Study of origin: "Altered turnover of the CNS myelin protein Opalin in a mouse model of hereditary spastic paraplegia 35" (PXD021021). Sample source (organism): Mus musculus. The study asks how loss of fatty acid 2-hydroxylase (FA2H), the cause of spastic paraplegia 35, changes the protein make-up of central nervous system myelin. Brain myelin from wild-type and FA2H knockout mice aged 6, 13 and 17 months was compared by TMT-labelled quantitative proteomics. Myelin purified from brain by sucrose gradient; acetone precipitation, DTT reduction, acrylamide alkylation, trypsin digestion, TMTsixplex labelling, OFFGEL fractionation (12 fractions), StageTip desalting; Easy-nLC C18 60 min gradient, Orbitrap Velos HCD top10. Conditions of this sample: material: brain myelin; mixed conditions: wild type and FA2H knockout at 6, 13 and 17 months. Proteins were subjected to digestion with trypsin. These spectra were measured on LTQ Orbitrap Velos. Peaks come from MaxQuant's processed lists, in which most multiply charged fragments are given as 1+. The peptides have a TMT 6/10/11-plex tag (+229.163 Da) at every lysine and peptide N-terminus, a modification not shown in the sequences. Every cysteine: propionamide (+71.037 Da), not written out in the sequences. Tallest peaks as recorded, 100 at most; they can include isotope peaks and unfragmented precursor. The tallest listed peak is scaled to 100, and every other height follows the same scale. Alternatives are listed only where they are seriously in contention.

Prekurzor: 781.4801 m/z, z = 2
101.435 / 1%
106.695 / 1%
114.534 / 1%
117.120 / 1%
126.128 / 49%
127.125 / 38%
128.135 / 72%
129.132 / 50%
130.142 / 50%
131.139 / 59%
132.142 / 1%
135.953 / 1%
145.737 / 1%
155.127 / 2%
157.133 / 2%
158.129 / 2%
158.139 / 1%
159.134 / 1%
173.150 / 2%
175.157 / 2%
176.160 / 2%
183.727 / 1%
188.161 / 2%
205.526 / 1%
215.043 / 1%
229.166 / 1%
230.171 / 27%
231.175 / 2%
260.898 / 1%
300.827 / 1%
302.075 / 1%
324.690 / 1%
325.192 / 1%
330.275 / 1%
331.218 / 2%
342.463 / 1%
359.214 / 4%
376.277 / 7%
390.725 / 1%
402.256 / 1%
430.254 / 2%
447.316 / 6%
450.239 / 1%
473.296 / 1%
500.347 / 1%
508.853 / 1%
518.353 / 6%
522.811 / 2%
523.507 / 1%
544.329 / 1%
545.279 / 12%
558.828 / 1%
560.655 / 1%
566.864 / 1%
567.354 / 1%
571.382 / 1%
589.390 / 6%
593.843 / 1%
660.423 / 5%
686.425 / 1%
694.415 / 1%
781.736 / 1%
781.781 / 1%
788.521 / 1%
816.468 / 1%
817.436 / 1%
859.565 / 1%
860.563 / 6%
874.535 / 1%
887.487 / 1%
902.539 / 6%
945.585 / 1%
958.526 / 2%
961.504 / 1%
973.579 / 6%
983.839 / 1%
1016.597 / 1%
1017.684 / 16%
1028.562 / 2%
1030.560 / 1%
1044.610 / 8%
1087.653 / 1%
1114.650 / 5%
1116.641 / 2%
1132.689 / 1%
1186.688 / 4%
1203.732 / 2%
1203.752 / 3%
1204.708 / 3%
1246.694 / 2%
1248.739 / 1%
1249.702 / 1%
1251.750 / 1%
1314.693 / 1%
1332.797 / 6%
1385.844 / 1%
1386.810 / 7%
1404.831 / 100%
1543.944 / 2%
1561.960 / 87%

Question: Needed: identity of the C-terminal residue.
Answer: K, that is, lysine.

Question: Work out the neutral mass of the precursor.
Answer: 1560.946 Da, where the mass equals 2 times (m/z − 1.00728).

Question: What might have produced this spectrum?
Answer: EADKAAAAK, probability 99%

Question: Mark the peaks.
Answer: y1 at 376.28, y2 at 447.32, y3 at 518.35, y4 at 589.39, y5 at 660.42, y6 at 1017.68, y7^2+ at 566.86, y8 at 1203.75, b1 at 359.21, b2 at 430.25, b3 at 545.28, b4 at 902.54, b5 at 973.58, b6 at 1044.61, b6^2+ at 522.81, b8 at 1186.69, b8^2+ at 593.84, y4-18 at 571.38, a1 at 331.22, a2 at 402.26, a5 at 945.59, prec at 1561.96, int. ADK at 544.33, tag ion at 230.17, reporter at 126.13, reporter at 127.13, reporter at 128.14, reporter at 129.13, reporter at 130.14, reporter at 131.14, reporter iso1 at 132.14, tag ion iso1 at 231.18